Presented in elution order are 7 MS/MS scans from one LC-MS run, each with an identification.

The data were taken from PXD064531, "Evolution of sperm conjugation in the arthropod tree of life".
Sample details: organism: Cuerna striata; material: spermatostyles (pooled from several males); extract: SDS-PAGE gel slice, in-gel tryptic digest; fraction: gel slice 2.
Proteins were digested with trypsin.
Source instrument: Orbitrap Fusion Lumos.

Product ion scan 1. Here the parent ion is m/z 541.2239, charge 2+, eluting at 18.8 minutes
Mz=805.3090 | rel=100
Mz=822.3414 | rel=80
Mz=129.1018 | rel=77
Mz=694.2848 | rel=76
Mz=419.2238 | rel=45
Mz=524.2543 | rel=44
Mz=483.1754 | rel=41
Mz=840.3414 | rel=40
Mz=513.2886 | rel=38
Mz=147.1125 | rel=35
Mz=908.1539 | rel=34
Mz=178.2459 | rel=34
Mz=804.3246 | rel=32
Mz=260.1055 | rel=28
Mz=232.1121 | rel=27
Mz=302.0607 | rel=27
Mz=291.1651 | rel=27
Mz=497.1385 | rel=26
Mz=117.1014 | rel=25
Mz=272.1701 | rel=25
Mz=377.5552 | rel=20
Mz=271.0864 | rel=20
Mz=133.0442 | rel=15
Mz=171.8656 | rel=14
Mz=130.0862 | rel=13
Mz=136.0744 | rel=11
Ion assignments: 129.1018 [y1-H2O] | 130.0862 [y1-NH3] | 133.0442 [imm(C(cam))] | 147.1125 [y1] | 232.1121 [a2] | 260.1055 [b2] | 419.2238 [y5] | 483.1754 [y9-NH3 2+] | 694.2848 [y7] | 804.3246 [y8-H2O] | 805.3090 [y8-NH3] | 822.3414 [y8]
Candidate: VC(+57.02)QC(+57.02)DGGGTK
Match probability: 0.90
Cleavages seen: 4 of 9 | Observed mass: 1080.433 Da

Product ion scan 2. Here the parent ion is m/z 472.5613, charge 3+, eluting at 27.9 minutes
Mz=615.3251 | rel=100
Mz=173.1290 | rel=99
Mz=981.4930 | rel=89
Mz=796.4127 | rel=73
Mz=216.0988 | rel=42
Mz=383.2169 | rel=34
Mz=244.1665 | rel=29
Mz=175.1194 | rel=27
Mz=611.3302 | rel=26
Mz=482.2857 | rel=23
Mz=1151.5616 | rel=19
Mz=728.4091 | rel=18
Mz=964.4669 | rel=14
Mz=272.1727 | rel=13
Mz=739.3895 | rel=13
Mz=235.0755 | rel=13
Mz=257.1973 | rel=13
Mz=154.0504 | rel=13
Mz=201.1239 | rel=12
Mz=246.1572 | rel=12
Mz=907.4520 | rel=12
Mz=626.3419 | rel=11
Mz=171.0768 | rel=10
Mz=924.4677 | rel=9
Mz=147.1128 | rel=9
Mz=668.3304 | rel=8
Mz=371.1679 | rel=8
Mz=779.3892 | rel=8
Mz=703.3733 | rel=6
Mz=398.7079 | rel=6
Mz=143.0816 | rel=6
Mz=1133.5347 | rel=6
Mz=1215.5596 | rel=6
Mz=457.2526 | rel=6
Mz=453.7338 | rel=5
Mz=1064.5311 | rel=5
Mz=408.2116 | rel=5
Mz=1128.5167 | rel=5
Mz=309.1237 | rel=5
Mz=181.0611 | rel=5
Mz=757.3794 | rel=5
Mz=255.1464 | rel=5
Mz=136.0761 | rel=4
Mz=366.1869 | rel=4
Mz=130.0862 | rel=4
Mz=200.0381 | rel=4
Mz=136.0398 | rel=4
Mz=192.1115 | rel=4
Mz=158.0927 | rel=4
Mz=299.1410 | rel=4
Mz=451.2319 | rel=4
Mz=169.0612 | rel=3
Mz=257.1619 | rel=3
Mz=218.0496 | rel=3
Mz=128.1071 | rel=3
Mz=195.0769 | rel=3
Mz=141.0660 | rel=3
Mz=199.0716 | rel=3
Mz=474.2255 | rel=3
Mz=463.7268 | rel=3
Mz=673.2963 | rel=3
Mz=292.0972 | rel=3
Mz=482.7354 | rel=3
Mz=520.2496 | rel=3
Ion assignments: 158.0927 [y1-NH3] | 173.1290 [a2] | 175.1194 [y1] | 192.1115 [y3 2+] | 201.1239 [b2] | 235.0755 [SM(+15.99) internal] | 246.1572 [y2] | 292.0972 [SM(+15.99)G internal] | 366.1869 [y3-NH3] | 371.1679 [GQGQ internal] | 383.2169 [y3] | 398.7079 [y7 2+] | 451.2319 [prec-CH4SO 3+] | 453.7338 [y8-H2O 2+] | 482.2857 [y4] | 482.7354 [y9-NH3 2+] | 611.3302 [y5] | 739.3895 [y6] | 779.3892 [y7-NH3] | 796.4127 [y7] | 907.4520 [y8-NH3] | 924.4677 [y8] | 964.4669 [y9-NH3] | 981.4930 [y9] | 1064.5311 [y10-CH4SO] | 1128.5167 [y10] | 1151.5616 [y11-CH4SO] | 1215.5596 [y11]
Candidate: SISM(+15.99)GQGQEVHAR
Match probability: 0.99
Cleavages seen: 11 of 12 | Observed mass: 1414.662 Da

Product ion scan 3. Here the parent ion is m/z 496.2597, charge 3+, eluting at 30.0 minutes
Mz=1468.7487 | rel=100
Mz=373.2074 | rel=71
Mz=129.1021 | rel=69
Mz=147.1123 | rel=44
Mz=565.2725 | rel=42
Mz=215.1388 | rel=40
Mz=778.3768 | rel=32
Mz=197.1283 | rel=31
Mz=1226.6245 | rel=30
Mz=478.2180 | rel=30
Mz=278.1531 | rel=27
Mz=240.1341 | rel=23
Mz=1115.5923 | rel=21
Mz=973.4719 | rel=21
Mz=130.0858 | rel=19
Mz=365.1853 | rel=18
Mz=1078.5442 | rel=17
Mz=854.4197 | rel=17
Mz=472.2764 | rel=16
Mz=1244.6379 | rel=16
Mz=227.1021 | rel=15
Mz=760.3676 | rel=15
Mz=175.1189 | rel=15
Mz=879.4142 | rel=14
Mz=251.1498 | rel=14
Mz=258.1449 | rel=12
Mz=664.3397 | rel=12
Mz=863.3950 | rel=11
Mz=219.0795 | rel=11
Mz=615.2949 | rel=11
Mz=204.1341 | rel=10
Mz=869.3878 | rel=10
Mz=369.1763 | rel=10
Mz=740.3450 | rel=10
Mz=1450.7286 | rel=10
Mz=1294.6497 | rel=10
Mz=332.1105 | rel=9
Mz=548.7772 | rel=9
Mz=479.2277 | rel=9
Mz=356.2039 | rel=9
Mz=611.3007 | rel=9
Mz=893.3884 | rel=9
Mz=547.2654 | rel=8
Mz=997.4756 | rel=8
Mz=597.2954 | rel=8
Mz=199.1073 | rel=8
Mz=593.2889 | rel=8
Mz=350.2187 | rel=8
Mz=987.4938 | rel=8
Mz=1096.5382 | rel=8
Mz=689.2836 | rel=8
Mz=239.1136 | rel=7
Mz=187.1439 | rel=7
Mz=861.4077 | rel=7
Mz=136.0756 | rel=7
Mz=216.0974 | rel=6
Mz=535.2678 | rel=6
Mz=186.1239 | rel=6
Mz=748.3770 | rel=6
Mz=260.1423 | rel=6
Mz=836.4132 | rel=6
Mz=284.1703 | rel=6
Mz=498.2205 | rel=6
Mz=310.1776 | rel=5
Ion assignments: 129.1021 [y1-H2O] | 130.0858 [y1-NH3] | 147.1123 [y1] | 215.1388 [a2] | 258.1449 [y2-H2O] | 356.2039 [y6-H2O 2+] | 373.2074 [y3] | 472.2764 [y4] | 548.7772 [b9-H2O 2+] | 611.3007 [b5-H2O] | 740.3450 [b6-H2O] | 869.3878 [b7-H2O] | 987.4938 [y8] | 997.4756 [b8-H2O] | 1115.5923 [y9] | 1226.6245 [y10-H2O] | 1244.6379 [y10]
Candidate: EIEKEEEKVPEK
Match probability: 0.99
Cleavages seen: 6 of 11 | Observed mass: 1485.757 Da

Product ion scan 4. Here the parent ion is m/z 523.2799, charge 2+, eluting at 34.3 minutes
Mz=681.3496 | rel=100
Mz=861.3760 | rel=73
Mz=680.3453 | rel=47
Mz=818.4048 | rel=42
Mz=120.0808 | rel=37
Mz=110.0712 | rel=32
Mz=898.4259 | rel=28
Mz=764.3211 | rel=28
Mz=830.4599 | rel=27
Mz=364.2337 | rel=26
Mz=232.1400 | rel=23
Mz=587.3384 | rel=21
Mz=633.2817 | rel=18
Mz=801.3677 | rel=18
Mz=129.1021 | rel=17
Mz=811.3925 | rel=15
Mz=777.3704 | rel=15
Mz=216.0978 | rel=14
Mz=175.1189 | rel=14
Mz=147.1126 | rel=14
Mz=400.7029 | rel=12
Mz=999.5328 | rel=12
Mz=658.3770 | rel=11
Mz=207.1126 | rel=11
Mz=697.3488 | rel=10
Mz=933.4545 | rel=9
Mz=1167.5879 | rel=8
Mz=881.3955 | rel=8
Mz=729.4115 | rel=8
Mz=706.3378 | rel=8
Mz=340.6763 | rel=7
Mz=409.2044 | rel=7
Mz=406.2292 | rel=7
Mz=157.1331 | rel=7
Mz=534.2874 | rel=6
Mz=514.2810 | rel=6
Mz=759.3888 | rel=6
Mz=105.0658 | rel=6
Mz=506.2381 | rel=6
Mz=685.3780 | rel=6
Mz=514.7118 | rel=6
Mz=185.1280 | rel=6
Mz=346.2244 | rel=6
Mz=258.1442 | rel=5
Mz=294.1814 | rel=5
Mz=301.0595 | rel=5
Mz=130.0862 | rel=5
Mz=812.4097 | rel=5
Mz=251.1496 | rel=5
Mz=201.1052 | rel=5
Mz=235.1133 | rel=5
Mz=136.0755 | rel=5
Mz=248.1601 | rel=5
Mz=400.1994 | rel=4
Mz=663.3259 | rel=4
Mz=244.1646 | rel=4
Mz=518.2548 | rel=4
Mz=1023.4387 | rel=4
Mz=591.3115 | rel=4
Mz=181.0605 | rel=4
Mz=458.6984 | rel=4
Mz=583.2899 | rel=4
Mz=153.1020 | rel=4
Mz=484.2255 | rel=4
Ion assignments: 129.1021 [y1-H2O] | 130.0862 [y1-NH3] | 147.1126 [y1] | 216.0978 [b2] | 258.1442 [y2-H2O] | 587.3384 [y5] | 658.3770 [y6] | 729.4115 [y7] | 830.4599 [y8]
Candidate: SQTAAPTIEK
Match probability: 0.90
Cleavages seen: 5 of 9 | Observed mass: 1044.545 Da
Probable co-eluting peptide: ILHPVHDGR, charge 2, m/z 522.29; its peaks: 175.1189 [y1] | 232.1400 [y2] | 364.2337 [b3] | 484.2255 [y4] | 583.2899 [y5] | 680.3453 [y6]

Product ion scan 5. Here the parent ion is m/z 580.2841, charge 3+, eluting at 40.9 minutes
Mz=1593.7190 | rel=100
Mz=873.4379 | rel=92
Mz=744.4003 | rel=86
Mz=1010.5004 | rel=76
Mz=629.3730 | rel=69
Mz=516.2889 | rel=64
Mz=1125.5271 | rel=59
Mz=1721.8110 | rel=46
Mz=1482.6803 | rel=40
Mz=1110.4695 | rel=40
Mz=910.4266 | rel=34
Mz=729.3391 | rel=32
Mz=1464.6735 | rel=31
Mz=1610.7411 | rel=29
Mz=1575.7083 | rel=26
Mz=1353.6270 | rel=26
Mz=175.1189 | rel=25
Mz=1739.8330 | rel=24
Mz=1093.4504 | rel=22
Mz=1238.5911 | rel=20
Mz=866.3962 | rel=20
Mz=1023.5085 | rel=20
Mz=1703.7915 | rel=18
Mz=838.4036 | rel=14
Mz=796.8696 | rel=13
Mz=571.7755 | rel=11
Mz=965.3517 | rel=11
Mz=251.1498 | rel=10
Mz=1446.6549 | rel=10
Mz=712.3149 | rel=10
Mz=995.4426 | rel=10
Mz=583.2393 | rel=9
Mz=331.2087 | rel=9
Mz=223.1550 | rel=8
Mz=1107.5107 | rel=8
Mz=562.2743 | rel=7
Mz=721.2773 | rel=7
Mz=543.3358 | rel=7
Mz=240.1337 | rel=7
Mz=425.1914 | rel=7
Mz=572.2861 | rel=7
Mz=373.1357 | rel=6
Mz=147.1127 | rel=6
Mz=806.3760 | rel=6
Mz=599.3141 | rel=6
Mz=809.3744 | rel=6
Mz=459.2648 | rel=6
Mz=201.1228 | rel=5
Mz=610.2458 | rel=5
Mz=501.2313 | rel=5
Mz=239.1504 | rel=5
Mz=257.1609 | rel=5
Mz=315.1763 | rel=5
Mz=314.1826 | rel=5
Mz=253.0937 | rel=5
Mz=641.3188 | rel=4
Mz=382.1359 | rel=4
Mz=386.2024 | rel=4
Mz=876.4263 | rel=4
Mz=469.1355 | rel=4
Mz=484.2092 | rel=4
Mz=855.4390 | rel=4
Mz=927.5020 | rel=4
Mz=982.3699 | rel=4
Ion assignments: 175.1189 [y1] | 239.1504 [b2-H2O] | 240.1337 [b2-NH3] | 253.0937 [DH internal] | 257.1609 [b2] | 314.1826 [y3-NH3] | 331.2087 [y3] | 373.1357 [QED internal] | 382.1359 [DHE internal] | 386.2024 [b3] | 425.1914 [b7-NH3 2+] | 459.2648 [y4] | 501.2313 [b4] | 516.2889 [y5] | 629.3730 [y6] | 712.3149 [b6-NH3] | 729.3391 [b6] | 744.4003 [y7] | 796.8696 [y14-H2O 2+] | 838.4036 [a7] | 855.4390 [y8-H2O] | 866.3962 [b7] | 873.4379 [y8] | 995.4426 [b8] | 1010.5004 [y9] | 1093.4504 [b9-NH3] | 1107.5107 [y10-H2O] | 1110.4695 [b9] | 1125.5271 [y10] | 1353.6270 [y12] | 1464.6735 [y13-H2O] | 1482.6803 [y13] | 1593.7190 [y14-NH3] | 1610.7411 [y14]
Candidate: KQEDIDHEDIGQGVR
Match probability: 0.99
Cleavages seen: 13 of 14 | Observed mass: 1737.830 Da

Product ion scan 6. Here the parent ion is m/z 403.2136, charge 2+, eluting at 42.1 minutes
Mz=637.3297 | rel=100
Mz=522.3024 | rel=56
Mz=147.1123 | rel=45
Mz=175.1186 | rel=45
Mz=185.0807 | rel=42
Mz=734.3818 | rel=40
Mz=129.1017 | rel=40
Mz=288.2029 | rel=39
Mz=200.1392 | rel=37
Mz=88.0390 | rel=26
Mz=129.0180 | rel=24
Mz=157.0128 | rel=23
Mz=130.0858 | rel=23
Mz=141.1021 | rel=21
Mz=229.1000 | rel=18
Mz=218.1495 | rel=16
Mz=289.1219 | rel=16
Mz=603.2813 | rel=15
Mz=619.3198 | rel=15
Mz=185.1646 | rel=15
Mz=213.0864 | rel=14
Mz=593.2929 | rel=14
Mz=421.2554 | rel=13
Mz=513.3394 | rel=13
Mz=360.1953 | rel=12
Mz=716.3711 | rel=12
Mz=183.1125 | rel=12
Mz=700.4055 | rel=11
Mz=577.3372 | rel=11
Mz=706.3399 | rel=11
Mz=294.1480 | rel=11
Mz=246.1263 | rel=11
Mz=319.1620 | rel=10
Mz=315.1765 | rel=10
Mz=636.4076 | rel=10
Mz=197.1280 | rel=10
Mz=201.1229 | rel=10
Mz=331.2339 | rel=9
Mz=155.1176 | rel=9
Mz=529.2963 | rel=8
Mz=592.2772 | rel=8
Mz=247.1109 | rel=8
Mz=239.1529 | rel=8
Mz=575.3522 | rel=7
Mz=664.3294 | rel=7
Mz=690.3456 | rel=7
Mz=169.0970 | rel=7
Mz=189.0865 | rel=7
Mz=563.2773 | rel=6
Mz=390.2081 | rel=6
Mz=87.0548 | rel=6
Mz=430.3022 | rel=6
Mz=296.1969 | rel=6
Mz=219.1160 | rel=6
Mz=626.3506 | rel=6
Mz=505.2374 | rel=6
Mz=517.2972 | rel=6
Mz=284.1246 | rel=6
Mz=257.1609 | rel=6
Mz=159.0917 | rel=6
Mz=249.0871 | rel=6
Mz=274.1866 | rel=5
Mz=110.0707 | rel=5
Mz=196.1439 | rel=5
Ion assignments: 88.0390 [imm(D)] | 141.1021 [a2] | 169.0970 [b2] | 175.1186 [y1] | 257.1609 [y2-NH3] | 274.1866 [y2] | 284.1246 [b3] | 421.2554 [y3] | 522.3024 [y4] | 619.3198 [y5-H2O] | 637.3297 [y5] | 716.3711 [y6-H2O] | 734.3818 [y6]
Candidate: APDTFVR
Match probability: 0.99
Cleavages seen: 6 of 6 | Observed mass: 804.413 Da

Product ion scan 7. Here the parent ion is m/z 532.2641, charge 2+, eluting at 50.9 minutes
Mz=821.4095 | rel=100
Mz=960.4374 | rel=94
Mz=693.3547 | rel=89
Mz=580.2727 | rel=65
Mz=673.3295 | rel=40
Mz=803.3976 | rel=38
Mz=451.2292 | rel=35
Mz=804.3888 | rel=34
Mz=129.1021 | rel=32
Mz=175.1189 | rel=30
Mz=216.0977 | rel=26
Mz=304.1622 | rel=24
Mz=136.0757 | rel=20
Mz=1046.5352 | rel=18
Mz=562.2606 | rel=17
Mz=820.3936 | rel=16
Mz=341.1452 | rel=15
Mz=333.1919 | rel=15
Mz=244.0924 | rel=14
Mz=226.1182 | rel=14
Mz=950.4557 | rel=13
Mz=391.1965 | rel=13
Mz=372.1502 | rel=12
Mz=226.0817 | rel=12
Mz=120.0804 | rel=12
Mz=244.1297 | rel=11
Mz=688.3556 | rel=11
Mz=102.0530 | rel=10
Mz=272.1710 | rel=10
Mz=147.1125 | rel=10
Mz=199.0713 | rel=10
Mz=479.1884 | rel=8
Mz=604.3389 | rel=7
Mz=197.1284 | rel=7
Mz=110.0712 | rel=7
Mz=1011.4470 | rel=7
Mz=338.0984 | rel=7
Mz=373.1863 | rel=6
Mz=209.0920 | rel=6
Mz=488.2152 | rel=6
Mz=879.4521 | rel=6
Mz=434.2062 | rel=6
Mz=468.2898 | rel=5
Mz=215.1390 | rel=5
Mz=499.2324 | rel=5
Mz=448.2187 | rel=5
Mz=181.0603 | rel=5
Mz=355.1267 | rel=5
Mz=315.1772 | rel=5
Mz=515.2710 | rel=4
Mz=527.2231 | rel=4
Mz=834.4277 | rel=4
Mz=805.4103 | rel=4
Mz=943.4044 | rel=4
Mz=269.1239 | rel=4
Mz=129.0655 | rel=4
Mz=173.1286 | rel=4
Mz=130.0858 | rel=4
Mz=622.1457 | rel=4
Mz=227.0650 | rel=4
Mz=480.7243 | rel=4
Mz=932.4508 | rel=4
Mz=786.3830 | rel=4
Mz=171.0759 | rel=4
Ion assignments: 120.0804 [imm(F)] | 129.1021 [y1-H2O] | 130.0858 [y1-NH3] | 147.1125 [y1] | 226.1182 [b2-H2O] | 244.1297 [b2] | 333.1919 [y2] | 373.1863 [b3-H2O] | 391.1965 [b3] | 448.2187 [y3] | 673.3295 [y5] | 820.3936 [y6]
Candidate: DKFPQDWK
Match probability: 0.90
Cleavages seen: 5 of 7 | Observed mass: 1062.514 Da
Probable co-eluting peptide: NEQLEFER, charge 2, m/z 532.75; its peaks: 175.1189 [y1] | 244.0924 [b2] | 304.1622 [y2] | 372.1502 [b3] | 451.2292 [y3] | 580.2727 [y4] | 693.3547 [y5] | 821.4095 [y6] | 950.4557 [y7]